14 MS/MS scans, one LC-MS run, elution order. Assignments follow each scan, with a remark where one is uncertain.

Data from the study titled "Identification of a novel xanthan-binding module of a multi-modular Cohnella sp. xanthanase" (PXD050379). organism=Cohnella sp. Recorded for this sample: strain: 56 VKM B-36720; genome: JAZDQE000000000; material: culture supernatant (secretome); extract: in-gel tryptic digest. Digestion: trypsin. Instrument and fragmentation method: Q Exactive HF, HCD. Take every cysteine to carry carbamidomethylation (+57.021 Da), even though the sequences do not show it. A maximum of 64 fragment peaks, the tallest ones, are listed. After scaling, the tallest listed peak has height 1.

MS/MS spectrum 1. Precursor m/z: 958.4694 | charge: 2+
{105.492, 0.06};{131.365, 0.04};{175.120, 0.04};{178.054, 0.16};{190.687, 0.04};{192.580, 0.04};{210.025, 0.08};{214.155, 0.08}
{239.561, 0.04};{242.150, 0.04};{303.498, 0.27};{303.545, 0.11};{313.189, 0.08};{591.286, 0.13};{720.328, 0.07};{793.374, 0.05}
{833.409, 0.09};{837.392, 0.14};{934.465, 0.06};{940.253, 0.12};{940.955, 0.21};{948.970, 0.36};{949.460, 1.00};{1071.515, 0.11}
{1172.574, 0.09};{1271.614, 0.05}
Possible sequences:
1. QLAQSSQTHTIESGNASR as its M+1 isotope - 0.98
Formula: C76H127N27O31
Fragment ions: 175.120 y1 | 214.155 a2 | 242.150 b2 | 313.189 b3 | 591.286 y6 | 720.328 y7 | 793.374 y15-NH3^2 | 833.409 y8 | 837.392 y16^2 | 934.465 y9 | 948.970 parent-H2O^2 | 949.460 parent-NH3^2 | 1071.515 y10 | 1172.574 y11

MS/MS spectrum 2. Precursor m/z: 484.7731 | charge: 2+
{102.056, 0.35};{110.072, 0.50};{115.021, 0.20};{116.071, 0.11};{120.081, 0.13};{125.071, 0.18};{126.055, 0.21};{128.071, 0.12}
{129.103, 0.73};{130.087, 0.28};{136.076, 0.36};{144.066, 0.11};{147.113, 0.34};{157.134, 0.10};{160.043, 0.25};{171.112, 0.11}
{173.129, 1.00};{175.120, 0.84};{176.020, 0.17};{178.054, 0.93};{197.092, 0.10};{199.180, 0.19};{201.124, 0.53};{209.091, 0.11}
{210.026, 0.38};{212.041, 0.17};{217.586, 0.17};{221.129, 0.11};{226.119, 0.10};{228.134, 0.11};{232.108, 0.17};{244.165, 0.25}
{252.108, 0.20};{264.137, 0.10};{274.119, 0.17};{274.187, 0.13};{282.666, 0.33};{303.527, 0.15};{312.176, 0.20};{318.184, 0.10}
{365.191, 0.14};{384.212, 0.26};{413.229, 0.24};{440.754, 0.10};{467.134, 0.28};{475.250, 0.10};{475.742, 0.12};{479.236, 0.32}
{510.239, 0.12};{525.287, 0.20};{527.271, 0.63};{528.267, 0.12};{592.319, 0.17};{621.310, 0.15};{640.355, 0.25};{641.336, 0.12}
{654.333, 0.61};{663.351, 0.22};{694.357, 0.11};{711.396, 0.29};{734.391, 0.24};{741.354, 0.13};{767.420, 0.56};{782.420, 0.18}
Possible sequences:
1. TVLEGGHVR as its M+1 isotope - 0.98
Formula: C41H70N14O13
Fragment ions: 102.056 imm(E) | 110.072 imm(H) | 173.129 a2 | 175.120 y1 | 201.124 b2 | 252.108 internal-GGH | 274.187 y2 | 384.212 y7^2 | 525.287 y5 | 654.333 y6 | 694.357 b7 | 767.420 y7

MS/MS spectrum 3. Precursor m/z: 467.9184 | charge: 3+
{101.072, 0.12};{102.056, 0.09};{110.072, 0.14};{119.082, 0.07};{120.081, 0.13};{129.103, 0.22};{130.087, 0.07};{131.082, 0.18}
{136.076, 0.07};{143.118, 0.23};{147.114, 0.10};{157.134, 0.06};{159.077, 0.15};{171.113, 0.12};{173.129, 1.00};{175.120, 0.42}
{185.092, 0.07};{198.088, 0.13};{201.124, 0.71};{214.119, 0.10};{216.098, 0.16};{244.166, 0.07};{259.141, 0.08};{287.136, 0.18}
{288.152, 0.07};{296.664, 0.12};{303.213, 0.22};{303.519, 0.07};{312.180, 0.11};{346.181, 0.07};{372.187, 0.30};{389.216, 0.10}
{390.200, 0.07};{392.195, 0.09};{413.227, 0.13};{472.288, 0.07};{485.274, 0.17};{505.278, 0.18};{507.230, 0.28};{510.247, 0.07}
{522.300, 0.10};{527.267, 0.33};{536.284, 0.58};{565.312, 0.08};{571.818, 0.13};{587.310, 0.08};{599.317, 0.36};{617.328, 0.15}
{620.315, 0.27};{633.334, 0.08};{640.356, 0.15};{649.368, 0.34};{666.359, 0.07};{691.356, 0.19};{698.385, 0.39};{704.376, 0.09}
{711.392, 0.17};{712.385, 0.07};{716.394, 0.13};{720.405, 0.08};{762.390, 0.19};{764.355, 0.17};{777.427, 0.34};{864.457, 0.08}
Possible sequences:
1. [Formyl]-INHNIAALNTHR - 0.70
Fragment ions: 110.072 imm(H) | 175.120 y1 | 312.180 y2 | 346.181 b6^2 | 413.227 y3 | 505.278 y9^2 | 507.230 b4 | 510.247 y4-NH3 | 527.267 y4 | 620.315 b5 | 640.356 y5 | 691.356 b6 | 711.392 y6 | 762.390 b7

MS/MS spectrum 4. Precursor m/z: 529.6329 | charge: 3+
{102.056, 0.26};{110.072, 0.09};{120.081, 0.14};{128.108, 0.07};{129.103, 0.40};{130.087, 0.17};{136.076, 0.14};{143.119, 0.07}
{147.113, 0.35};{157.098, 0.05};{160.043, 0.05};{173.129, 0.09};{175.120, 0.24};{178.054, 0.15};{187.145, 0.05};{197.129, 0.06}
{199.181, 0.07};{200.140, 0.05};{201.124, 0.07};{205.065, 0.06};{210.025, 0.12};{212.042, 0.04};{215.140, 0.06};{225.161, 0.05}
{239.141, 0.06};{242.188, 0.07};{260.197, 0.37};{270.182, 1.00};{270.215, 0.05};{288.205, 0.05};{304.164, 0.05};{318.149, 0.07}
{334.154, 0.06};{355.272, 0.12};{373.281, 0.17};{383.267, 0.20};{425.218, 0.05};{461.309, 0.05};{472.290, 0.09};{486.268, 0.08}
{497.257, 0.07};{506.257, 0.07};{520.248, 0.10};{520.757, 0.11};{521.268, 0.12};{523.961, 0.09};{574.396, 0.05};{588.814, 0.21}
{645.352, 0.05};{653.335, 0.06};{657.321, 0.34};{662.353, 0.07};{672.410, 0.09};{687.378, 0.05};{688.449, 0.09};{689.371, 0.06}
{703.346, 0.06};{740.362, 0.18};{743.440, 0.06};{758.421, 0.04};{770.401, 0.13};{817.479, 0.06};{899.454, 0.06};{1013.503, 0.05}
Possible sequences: none found

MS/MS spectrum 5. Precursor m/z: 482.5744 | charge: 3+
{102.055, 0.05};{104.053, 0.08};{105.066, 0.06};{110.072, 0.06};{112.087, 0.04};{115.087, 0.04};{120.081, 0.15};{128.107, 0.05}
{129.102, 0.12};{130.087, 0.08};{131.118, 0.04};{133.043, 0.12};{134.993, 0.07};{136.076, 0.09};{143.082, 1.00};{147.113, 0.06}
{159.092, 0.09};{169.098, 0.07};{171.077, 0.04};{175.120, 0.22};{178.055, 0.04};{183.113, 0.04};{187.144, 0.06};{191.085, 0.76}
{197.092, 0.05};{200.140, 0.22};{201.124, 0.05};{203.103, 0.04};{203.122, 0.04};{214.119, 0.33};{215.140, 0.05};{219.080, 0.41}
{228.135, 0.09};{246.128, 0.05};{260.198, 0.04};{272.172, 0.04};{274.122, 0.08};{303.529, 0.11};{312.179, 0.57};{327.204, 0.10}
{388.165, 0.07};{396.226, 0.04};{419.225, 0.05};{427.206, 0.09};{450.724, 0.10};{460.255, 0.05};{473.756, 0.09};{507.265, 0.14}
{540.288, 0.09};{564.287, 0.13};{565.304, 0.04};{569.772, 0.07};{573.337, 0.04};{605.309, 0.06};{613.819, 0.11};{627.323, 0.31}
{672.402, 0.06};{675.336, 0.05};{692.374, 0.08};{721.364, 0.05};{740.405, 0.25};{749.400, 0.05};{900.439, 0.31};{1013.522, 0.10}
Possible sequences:
1. SMVNLCLSLDHR as its M+1 isotope - 0.99
Formula: C59H101N19O19S2
Fragment ions: 104.053 imm(M) | 110.072 imm(H) | 112.087 imm(R-NH3) | 133.043 imm(C(cam)) | 175.120 y1 | 183.113 internal-LS-H2O | 191.085 a2 | 200.140 internal-NL-CO | 201.124 internal-LS | 214.119 internal-VN | 219.080 b2 | 228.135 internal-NL | 246.128 internal-LC-CO | 274.122 internal-LC | 312.179 y2 | 327.204 internal-VNL | 388.165 internal-NLC | 427.206 y3 | 450.724 y7^2 | 507.265 y8^2 | 540.288 y4 | 564.287 y9^2 | 605.309 y10-NH3^2 | 613.819 y10^2 | 627.323 y5 | 740.405 y6 | 900.439 y7 | 1013.522 y8

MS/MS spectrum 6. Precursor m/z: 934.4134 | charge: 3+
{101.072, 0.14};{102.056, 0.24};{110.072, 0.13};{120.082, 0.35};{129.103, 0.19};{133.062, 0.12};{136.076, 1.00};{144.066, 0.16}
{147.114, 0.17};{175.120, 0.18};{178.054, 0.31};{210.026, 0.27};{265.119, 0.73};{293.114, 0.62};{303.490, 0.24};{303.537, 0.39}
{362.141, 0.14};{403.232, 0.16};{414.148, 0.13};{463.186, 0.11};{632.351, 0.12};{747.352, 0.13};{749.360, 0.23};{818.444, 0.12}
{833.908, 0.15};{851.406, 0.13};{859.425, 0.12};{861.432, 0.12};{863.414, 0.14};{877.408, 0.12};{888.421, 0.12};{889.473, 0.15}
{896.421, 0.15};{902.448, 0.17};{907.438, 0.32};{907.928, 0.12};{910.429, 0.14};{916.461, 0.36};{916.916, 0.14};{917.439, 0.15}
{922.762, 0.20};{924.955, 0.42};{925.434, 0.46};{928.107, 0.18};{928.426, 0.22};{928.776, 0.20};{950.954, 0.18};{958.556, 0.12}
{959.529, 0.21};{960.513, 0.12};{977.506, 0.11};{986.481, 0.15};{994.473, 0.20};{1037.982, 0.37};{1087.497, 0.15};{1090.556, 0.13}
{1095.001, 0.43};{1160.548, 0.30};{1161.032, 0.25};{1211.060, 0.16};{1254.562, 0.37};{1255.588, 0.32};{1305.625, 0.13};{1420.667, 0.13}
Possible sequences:
1. YESTMNSSSFFVDSEEAAWNTNRK as its M+1 isotope - 0.99
Formula: C120H174N32O44S
Fragment ions: 102.056 imm(E) | 120.082 imm(F) | 129.103 y1-H2O | 136.076 imm(Y) | 147.114 y1 | 265.119 a2 | 293.114 b2 | 362.141 b3-H2O | 463.186 b4-H2O | 632.351 y5 | 818.444 y6 | 833.908 y14^2 | 889.473 y7 | 907.438 y15^2 | 928.426 parent-NH3^3 | 950.954 y16^2 | 960.513 y8 | 994.473 y17^2 | 1037.982 y18^2 | 1095.001 y19^2 | 1160.548 y20^2 | 1211.060 y21^2 | 1254.562 y22^2 | 1305.625 y11 | 1420.667 y12

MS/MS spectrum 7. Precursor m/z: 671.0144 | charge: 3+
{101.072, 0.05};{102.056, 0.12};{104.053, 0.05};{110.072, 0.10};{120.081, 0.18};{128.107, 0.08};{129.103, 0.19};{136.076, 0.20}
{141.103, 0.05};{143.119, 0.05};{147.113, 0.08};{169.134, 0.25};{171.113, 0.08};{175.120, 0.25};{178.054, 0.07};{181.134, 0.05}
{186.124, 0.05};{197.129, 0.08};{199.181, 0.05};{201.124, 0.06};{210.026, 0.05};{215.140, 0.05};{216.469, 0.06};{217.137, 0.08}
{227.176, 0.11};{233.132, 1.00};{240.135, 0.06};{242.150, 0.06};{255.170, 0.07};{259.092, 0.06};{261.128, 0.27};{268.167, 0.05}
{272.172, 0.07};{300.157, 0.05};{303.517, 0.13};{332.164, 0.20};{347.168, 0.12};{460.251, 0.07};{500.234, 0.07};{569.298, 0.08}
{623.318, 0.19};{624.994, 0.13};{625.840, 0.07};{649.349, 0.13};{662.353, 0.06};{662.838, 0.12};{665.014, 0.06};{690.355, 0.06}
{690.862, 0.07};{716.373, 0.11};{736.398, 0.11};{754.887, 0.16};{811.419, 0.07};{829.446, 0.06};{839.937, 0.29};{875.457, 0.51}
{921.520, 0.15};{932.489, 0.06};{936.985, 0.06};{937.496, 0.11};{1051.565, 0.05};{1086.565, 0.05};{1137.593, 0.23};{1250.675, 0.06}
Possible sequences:
1. M[Oxidation]IAGLEEISEGKLYIGDR as its M+1 isotope - 0.99
Formula: C87H144N22O30S
Fragment ions: 102.056 imm(E) | 104.053 imm(M) | 136.076 imm(Y) | 143.119 internal-GL-CO | 171.113 internal-GL | 175.120 y1 | 186.124 internal-GK | 197.129 b2-CH4SO | 201.124 internal-IS | 233.132 a2 | 242.150 internal-IAG | 259.092 internal-EE | 261.128 b2 | 268.167 b3-CH4SO | 300.157 internal-GLE | 332.164 b3 | 347.168 y3 | 460.251 y4 | 569.298 y10^2 | 623.318 y5 | 625.840 y11^2 | 649.349 parent-CH4SO^3 | 690.355 y12^2 | 690.862 y12^2 isotope | 736.398 y6 | 754.887 y13^2 | 811.419 y14^2 | 839.937 y15^2 | 875.457 y16^2 | 921.520 y8 | 1137.593 y10 | 1250.675 y11

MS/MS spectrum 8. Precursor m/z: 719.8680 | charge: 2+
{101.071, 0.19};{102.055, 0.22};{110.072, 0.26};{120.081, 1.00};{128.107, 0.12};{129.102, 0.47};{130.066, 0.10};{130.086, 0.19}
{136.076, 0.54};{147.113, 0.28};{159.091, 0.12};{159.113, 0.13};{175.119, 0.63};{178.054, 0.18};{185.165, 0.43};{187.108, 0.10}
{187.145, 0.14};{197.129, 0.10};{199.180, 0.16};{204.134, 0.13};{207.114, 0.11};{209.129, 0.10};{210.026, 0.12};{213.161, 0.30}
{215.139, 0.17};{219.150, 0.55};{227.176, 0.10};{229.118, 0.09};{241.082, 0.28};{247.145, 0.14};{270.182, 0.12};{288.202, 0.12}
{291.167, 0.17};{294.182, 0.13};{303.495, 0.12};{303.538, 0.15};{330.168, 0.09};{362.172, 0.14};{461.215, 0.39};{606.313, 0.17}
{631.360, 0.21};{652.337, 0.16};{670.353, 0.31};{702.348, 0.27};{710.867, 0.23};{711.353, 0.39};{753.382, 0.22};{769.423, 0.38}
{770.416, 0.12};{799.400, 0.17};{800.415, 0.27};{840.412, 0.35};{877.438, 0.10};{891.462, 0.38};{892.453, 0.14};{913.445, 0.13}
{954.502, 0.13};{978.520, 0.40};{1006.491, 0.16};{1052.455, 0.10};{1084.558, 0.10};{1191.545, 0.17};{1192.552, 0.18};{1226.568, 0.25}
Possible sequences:
1. VLGYDPFLTEER - 0.30
2. [Acetyl]-RFDGYGWQVLR - 0.25
The fragments do not clearly separate these candidates.
Fragment ions (top candidate): 102.055 imm(E) | 120.081 imm(F) | 136.076 imm(Y) | 175.119 y1 | 185.165 a2 | 213.161 b2 | 270.182 b3 | 710.867 parent-H2O^2 | 711.353 parent-NH3^2 | 891.462 y7 | 1006.491 y8 | 1226.568 y10

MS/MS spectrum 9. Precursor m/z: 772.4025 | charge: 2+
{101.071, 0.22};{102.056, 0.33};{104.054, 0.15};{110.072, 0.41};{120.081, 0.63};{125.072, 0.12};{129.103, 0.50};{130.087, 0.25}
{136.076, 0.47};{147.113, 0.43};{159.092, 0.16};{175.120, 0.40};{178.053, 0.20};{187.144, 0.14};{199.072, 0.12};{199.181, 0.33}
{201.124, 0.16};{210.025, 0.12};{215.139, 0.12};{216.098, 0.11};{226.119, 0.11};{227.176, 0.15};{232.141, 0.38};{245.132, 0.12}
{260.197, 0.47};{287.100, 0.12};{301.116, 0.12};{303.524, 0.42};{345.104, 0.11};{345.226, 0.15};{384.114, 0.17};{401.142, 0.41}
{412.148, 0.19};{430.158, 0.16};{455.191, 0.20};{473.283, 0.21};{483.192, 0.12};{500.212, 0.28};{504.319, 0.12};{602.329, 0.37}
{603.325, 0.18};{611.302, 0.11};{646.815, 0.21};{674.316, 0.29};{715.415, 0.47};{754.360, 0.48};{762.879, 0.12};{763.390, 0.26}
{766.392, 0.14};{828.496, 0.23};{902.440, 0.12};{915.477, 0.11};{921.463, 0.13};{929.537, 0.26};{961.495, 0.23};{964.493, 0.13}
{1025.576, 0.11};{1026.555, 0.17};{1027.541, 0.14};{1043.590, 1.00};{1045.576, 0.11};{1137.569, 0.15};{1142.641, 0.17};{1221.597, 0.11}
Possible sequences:
1. DGNNVNTLLEQIGR as its M+1 isotope - 0.99
Formula: C63H107N21O24
Fragment ions: 101.071 imm(Q) | 102.056 imm(E) | 175.120 y1 | 232.141 y2 | 287.100 b3 | 345.226 y3 | 384.114 b4-NH3 | 401.142 b4 | 473.283 y4 | 483.192 b5-NH3 | 500.212 b5 | 602.329 y5 | 715.415 y6 | 763.390 parent-NH3^2 | 828.496 y7 | 929.537 y8 | 1025.576 y9-H2O | 1026.555 y9-NH3 | 1043.590 y9

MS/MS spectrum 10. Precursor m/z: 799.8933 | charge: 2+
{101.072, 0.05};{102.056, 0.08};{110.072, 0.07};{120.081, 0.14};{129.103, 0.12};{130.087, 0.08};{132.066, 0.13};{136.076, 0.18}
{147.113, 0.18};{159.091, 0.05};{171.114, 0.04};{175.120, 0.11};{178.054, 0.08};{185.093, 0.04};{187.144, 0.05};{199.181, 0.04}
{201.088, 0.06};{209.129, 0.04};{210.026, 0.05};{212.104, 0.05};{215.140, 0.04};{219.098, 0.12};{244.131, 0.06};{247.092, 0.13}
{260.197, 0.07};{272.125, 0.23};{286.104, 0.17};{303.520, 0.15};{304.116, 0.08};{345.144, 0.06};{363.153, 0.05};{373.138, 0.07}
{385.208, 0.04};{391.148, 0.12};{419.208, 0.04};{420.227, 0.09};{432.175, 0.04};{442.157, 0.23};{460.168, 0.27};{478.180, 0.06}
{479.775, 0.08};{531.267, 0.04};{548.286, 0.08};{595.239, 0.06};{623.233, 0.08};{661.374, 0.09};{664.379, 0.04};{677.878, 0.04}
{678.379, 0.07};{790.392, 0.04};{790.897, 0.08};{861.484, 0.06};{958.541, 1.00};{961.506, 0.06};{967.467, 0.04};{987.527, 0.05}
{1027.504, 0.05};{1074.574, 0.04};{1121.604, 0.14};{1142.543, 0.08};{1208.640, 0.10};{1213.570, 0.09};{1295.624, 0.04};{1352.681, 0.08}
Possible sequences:
1. DGVIADFDTTATMIK as its M+1 isotope - 0.99
Formula: C69H112N16O25S
Fragment ions: 120.081 imm(F) | 129.103 y1-H2O | 130.087 y1-NH3 | 147.113 y1 | 244.131 a3 | 260.197 y2 | 272.125 b3 | 385.208 b4 | 664.379 y6 | 790.392 parent-H2O^2 | 790.897 parent-H2O^2 isotope | 1027.504 y9 | 1142.543 y10 | 1213.570 y11

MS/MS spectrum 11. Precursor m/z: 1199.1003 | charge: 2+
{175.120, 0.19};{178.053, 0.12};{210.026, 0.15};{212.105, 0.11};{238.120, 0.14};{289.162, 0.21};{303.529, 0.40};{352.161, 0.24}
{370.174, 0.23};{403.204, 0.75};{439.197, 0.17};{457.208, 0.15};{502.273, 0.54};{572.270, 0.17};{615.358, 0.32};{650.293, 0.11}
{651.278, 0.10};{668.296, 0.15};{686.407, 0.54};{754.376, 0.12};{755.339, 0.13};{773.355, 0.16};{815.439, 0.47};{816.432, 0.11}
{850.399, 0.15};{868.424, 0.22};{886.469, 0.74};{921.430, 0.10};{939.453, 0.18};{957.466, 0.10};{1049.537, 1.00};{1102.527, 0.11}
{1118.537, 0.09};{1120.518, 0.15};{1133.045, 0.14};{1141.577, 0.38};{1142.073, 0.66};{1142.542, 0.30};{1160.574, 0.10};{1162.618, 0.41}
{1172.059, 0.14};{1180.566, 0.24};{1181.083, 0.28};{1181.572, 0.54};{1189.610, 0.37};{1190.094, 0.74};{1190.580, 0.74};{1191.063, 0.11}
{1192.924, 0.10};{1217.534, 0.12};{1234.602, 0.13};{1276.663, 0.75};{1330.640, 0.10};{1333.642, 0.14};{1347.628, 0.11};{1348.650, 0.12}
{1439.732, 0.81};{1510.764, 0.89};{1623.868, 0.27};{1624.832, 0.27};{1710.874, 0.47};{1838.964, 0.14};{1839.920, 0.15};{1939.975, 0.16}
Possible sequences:
1. GGPGTSTQSLAYNIYAEALVNNR as its M+1 isotope - 0.99
Formula: C103H162N30O36
Fragment ions: 175.120 y1 | 212.105 b3 | 289.162 y2 | 352.161 b5-H2O | 370.174 b5 | 403.204 y3 | 439.197 b6-H2O | 457.208 b6 | 502.273 y4 | 572.270 internal-PGTSTQ | 615.358 y5 | 668.296 b8-H2O | 686.407 y6 | 755.339 b9-H2O | 773.355 b9 | 815.439 y7 | 868.424 b10-H2O | 886.469 y8 | 939.453 b11-H2O | 957.466 b11 | 1049.537 y9 | 1102.527 b12-H2O | 1120.518 b12 | 1133.045 y21-NH3^2 | 1141.577 y21^2 | 1142.073 y21^2 isotope | 1162.618 y10 | 1189.610 parent-H2O^2 | 1190.094 parent-NH3^2 | 1217.534 b13-NH3 | 1276.663 y11 | 1330.640 b14-NH3 | 1347.628 b14 | 1439.732 y12 | 1510.764 y13 | 1623.868 y14 | 1710.874 y15 | 1838.964 y16 | 1939.975 y17

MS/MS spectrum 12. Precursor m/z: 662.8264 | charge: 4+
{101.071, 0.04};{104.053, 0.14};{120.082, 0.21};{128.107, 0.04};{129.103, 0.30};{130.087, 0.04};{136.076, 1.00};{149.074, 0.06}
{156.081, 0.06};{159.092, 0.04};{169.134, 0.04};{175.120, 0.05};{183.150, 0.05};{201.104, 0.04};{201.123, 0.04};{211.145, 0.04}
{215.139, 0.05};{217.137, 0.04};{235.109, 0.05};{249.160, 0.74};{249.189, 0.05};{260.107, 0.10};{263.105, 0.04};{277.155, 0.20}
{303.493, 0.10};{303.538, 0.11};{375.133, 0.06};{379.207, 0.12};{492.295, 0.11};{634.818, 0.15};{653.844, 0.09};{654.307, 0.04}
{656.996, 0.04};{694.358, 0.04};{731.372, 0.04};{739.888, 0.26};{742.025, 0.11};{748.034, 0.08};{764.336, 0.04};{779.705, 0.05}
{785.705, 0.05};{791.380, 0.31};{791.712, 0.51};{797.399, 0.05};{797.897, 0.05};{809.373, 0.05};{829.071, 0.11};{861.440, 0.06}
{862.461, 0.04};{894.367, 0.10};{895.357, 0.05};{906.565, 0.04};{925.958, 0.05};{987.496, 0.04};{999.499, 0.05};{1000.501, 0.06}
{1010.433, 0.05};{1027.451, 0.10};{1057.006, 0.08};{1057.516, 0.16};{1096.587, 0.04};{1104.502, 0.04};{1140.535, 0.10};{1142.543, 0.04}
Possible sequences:
1. YLMQDFEKDPIKIW[Dioxidation]DSDIFGR - 0.90
Formula: C121H178N28O37S
Fragment ions: 101.071 imm(Q) | 104.053 imm(M) | 120.082 imm(F) | 136.076 imm(Y) | 159.092 imm(W) | 175.120 y1 | 183.150 internal-PI-CO | 211.145 internal-PI | 235.109 internal-DF-CO | 249.160 a2 | 260.107 internal-MQ | 263.105 internal-DF | 277.155 b2 | 375.133 internal-MQD | 379.207 y3 | 492.295 y4 | 634.818 y10^2 | 694.358 y6 | 731.372 y12-NH3^2 | 739.888 y12^2 | 791.380 y19^3 | 791.712 y19^3 isotope | 797.399 y13^2 | 797.897 y13^2 isotope | 809.373 y7 | 829.071 y20^3 | 861.440 y14^2 | 925.958 y15^2 | 999.499 y16^2 | 1010.433 y8-NH3 | 1027.451 y8 | 1057.006 y17^2 | 1057.516 y17^2 isotope | 1140.535 y9

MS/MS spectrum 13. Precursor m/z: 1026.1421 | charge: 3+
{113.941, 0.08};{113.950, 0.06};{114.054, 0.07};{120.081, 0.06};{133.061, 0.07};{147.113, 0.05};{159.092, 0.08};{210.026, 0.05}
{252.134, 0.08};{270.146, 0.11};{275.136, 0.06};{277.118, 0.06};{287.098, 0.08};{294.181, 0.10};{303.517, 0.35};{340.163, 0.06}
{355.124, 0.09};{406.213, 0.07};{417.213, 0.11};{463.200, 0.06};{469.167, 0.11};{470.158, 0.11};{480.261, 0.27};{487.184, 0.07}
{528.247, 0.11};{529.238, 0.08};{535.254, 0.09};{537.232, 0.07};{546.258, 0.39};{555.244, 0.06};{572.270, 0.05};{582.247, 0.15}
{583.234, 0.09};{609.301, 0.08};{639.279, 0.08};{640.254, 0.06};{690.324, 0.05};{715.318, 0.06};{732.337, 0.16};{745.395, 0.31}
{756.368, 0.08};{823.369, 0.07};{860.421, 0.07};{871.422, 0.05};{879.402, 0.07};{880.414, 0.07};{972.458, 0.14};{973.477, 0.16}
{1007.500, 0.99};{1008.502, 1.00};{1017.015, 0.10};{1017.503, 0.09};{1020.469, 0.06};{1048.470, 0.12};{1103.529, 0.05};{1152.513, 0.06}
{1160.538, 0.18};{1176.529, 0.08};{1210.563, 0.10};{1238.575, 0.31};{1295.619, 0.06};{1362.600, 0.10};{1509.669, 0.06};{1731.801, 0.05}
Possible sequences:
1. EAGDNIGVNFDPSHLFWQGMDPIECVK as its M+1 isotope - 0.99
Formula: C136H199N35O43S2
Fragment ions: 120.081 imm(F) | 147.113 y1 | 159.092 imm(W) | 287.098 internal-GDN | 355.124 b4-H2O | 406.213 y3 | 469.167 b5-H2O | 470.158 b5-NH3 | 487.184 b5 | 535.254 y4 | 582.247 b6-H2O | 583.234 b6-NH3 | 639.279 b7-H2O | 640.254 b7-NH3 | 745.395 y6 | 860.421 y7 | 871.422 y14-H2O^2 | 880.414 y14^2 | 972.458 y16^2 | 1048.470 y9 | 1103.529 y18^2 | 1160.538 y19^2 | 1176.529 y10 | 1238.575 y21^2 | 1362.600 y11 | 1509.669 y12

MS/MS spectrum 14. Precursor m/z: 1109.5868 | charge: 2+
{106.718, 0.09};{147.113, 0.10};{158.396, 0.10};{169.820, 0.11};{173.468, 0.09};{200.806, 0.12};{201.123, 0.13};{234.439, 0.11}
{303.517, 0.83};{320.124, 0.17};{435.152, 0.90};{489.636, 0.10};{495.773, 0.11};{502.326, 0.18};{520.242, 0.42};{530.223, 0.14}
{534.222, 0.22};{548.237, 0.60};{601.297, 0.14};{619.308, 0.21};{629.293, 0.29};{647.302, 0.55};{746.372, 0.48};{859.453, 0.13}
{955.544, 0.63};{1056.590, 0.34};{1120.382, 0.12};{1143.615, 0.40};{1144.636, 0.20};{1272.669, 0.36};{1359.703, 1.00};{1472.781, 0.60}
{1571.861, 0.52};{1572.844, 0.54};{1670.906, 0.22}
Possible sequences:
1. TW[Dioxidation]DIVVLSESTPNIEELLK - 0.90
Formula: C99H160N22O35
Fragment ions: 147.113 y1 | 201.123 internal-LS | 320.124 b2 | 435.152 b3 | 502.326 y4 | 520.242 a4 | 530.223 b4-H2O | 548.237 b4 | 619.308 a5 | 629.293 b5-H2O | 647.302 b5 | 746.372 b6 | 859.453 b7 | 955.544 y8 | 1056.590 y9 | 1143.615 y10 | 1272.669 y11 | 1359.703 y12 | 1472.781 y13 | 1571.861 y14 | 1670.906 y15